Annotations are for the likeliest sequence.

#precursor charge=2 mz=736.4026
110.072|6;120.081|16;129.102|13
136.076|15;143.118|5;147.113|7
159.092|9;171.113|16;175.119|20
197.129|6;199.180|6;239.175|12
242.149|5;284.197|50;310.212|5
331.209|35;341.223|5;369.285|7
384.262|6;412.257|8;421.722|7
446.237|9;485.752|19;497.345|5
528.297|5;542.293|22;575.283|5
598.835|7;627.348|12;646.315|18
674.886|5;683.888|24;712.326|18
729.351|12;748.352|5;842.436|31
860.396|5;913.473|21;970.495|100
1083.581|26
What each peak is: 284.197 is b3, 331.209 is y3, 175.119 is y1, 646.315 is y6, 171.113 is b2, 446.237 is y4, 143.118 is a2, 242.149 is internal LGA, 575.283 is y5
Candidate: LGLLGALM[+57.0215]AEDGVR 0.55

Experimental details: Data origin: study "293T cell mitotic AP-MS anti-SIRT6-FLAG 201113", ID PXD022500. Sample organism: Homo sapiens. The study asks how SIRT6 and the anaphase-promoting complex (APC/C) regulate each other during mitosis. HEK293T cells stably expressing FLAG-tagged SIRT6 or an empty vector were arrested in mitosis with paclitaxel, and anti-FLAG immunoprecipitates were analysed by affinity purification mass spectrometry to find SIRT6 interaction partners. The sample: strain: HEK293T; material: cells; treatment: paclitaxel (mitotic arrest); time: mitosis; medium: DMEM with 10% fetal bovine serum; extract: anti-FLAG immunoprecipitation, in-gel digest. The digesting enzyme was trypsin. Tandem mass spectra were obtained on Q Exactive HF by means of HCD fragmentation.